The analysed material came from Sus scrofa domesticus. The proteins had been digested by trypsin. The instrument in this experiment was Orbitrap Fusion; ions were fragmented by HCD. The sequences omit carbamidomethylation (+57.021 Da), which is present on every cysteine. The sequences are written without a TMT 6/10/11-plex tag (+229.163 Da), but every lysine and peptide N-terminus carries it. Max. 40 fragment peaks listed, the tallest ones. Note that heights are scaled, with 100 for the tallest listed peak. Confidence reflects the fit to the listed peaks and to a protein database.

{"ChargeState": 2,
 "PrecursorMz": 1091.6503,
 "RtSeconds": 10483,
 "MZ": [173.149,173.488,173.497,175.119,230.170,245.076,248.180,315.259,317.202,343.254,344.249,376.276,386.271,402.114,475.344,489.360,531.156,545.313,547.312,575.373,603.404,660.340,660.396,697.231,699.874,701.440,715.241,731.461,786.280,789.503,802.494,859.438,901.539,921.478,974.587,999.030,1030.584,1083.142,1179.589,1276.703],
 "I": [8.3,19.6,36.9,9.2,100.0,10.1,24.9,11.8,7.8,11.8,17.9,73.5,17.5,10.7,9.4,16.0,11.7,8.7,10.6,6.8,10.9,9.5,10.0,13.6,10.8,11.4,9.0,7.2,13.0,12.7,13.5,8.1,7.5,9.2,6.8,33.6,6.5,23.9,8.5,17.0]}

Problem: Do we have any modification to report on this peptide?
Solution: None.

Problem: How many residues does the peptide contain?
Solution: The peptide has 15 residues.

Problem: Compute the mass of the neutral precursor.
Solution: By the relation M = (m/z − 1.00728) × 2, M is 2181.286 Da.

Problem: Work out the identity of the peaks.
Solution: intact tag at 230.17, y1 at 376.28, b1 at 386.27, y2 at 489.36, y3 at 603.40, y4 at 731.46, y5 at 802.49, y7 at 974.59, precursor-NH3^2 at 1083.14

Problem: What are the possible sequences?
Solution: RPQLEELITAAQNLK
How sure: near certain, 99%

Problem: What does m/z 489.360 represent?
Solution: Ion y2 is the peak at m/z 489.360: the last 2 residues (LK), charge 1+.

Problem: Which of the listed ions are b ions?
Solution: b1.

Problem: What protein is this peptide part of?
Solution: Dystrophin (DMD, Q5GN48), residues 2513 to 2527 (not unique: other genes encoding it, 4).

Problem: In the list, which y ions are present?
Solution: y1, y2, y3, y4, y5 and y7.